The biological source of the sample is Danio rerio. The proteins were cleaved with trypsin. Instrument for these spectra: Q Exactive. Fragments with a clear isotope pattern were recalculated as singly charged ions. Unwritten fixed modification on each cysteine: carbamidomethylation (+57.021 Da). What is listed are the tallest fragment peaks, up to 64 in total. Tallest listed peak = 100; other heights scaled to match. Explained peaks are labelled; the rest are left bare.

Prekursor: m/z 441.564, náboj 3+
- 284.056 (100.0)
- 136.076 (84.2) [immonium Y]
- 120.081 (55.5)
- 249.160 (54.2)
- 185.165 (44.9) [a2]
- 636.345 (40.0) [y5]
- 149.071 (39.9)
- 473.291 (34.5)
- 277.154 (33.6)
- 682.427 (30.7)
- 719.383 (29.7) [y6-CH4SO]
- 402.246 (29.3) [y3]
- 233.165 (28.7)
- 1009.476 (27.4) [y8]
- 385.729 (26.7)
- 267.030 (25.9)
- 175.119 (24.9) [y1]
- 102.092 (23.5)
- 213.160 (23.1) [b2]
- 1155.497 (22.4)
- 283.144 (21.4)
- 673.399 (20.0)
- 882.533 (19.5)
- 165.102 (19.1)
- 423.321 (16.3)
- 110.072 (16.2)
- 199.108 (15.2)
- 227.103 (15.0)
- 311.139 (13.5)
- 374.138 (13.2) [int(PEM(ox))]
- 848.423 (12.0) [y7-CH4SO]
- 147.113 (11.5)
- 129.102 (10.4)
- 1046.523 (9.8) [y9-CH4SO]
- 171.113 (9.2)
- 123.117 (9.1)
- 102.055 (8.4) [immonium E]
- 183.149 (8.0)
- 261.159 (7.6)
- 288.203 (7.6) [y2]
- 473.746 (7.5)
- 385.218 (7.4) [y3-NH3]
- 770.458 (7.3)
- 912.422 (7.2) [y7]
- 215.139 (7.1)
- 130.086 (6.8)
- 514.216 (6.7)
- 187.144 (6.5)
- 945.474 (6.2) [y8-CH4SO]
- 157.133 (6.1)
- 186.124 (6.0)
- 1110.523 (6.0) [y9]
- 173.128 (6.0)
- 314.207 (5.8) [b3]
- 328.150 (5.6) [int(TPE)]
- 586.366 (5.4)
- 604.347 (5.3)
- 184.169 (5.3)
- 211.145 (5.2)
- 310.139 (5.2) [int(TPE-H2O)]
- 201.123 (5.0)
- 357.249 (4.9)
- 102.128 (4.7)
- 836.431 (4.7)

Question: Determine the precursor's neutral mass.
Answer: M = (m/z − 1.00728) × 3 = 1321.670 Da.

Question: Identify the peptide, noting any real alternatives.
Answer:
* VLTPEM(ox)YANLR - 99%

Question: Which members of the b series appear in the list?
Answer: b2 and b3.

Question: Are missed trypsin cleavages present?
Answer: The peptide contains none.

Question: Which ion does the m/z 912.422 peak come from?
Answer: The annotation at m/z 912.422 is y7, which stands for the last 7 residues (EMYANLR), charge 1+.